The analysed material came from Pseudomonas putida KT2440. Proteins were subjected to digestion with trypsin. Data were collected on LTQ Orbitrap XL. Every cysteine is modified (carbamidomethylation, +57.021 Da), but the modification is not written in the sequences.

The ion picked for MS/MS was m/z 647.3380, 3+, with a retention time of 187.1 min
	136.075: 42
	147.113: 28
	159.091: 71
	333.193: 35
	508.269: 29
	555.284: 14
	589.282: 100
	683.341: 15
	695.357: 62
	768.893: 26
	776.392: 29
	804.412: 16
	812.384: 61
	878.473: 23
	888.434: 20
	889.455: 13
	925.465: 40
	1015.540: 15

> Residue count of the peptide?
Peptide length = 16 residues.

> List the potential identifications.
#1 RAPTEQEIHDLVFAWK (confidence 99%)

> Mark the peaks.
147.113 (y1) | 159.091 (imm W) | 333.193 (y2) | 508.269 (y8++) | 555.284 (b5) | 589.282 (b10++) | 683.341 (b6) | 695.357 (b12++) | 768.893 (b13++) | 804.412 (b14++) | 812.384 (b7) | 878.473 (y7) | 888.434 (b15-H2O++) | 925.465 (b8) | 1015.540 (y8)

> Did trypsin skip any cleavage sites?
Cleavage did not occur after R1; the total is 1.